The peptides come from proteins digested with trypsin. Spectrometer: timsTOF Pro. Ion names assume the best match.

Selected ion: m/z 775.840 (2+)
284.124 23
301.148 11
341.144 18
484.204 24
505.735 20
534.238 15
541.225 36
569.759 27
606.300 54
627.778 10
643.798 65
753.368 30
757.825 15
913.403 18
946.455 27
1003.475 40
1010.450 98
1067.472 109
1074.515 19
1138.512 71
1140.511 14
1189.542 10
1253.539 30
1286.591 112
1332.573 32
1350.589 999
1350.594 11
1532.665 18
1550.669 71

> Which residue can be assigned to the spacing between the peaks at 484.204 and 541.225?
The gap equals 57.021 and corresponds to glycine (G), which has a residue mass of 57.021.

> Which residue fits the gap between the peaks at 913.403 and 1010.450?
A gap of 97.047 fits proline (P), residue mass 97.053.

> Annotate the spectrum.
606.300 (y5), 753.368 (y6 +F), 913.403 (y7 +C[Carbamidomethyl]), 1010.450 (y8 +P), 505.735 (y8++), 1067.472 (y9 +G), 534.238 (y9++), 1138.512 (y10 +A), 569.759 (y10++), 1253.539 (y11 +D), 1350.594 (y12 +P), 484.204 (b5), 541.225 (b6 +G), 946.455 (y8-CH4SO), 1003.475 (y9-CH4SO), 1074.515 (y10-CH4SO), 1189.542 (y11-CH4SO), 1286.591 (y12-CH4SO), 1332.573 (y12-H2O), 1550.669 (precursor), 284.124 (internal PDA), 341.144 (internal PDAG)

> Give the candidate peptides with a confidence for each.
#1 AEPDAGPC[Carbamidomethyl]FGM[Oxidation]VQR (very high)

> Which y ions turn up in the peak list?
y5, y6, y7, y8, y9, y10, y11 and y12.

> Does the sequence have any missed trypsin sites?
No.

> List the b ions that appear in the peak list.
b5 and b6.